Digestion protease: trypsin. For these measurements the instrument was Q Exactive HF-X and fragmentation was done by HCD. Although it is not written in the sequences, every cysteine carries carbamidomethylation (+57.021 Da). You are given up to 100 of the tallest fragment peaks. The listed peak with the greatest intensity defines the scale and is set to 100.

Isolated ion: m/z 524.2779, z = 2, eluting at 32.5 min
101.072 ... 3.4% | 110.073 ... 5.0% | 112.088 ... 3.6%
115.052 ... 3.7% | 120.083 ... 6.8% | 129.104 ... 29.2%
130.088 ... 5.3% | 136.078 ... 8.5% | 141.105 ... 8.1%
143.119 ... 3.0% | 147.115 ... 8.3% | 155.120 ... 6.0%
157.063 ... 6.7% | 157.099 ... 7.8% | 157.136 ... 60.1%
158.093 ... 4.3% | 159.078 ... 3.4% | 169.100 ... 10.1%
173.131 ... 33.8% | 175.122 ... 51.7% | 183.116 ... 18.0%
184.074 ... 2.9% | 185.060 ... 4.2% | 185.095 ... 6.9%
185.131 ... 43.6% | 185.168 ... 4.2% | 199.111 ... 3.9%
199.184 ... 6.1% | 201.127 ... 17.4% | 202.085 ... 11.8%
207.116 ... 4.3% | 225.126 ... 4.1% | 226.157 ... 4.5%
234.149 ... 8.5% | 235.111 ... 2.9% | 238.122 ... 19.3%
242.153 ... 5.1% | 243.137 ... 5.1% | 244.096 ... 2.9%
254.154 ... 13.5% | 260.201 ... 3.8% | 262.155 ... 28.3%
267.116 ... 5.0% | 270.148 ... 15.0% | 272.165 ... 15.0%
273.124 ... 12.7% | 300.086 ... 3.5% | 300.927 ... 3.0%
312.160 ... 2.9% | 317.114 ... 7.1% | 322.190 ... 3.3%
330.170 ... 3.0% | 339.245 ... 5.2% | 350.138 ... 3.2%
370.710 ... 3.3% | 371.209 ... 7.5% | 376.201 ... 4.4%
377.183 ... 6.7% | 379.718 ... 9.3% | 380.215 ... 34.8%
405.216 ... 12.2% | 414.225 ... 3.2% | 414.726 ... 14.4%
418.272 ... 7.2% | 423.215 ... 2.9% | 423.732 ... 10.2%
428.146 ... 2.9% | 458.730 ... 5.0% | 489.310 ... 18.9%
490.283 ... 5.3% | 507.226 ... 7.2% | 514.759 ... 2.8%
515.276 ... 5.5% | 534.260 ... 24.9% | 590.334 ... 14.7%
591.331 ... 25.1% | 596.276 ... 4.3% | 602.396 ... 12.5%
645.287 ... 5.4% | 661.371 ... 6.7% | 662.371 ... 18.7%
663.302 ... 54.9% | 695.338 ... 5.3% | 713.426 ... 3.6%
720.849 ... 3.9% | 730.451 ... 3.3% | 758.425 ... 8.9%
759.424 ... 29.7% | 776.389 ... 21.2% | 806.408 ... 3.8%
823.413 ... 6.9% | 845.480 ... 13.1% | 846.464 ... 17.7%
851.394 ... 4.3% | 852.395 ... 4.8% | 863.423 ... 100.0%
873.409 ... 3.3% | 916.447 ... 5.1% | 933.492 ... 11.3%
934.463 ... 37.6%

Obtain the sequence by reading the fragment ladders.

With a charge of 2+, the precursor at m/z 524.2779 amounts to 1046.541 Da as a neutral molecule.

y ladder from the C-terminus, baseline water + proton = 19.018:
y1 175.122: +156.104 = R
y3 405.216: +230.094 = tentatively E + T, or M + V, order unknown
y4 534.260: +129.044 = E
y5 663.302: +129.042 = E
y6 776.389: +113.087 = L/I
y7 863.423: +87.034 = S
y8 934.463: +71.040 = A
What remains between the final y ion and the whole peptide (MH+)? 113.09 = L/I

b ions: N-terminus first, starting mass one proton (1.007):
b2 185.131: +184.124 = tentatively A + L/I, order unknown
b3 272.165: +87.034 = S

So far the sequence reads LASLEE<gap 230.094>R, with masses in place of the unread parts. Any L could be I.

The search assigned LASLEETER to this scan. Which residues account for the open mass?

230.094: TE, 230.090 by calculation
The whole peptide comes to 1046.524 Da, against 1046.541 measured.

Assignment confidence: secure
Assigned peaks: {"Imm-R-NH3": 112.09, "a2": 157.14, "y1-NH3": 158.09, "y1": 175.12, "b2": 185.13, "b3-H2O": 254.15, "b3": 272.17, "int. SLE-H2O": 312.16, "int. SLE": 330.17, "y3": 405.22, "y7-H2O++": 423.22, "y8-H2O++": 458.73, "prec-H2O++": 515.28, "y4": 534.26, "y5": 663.30, "y6": 776.39, "y7": 863.42, "y8-H2O": 916.45, "y8": 934.46}
Another precursor seems to contribute: LSSPATLNSR [z=2] - b2 201.13, y2 262.16, y3 376.20, y5 590.33, y6 661.37, y7 758.43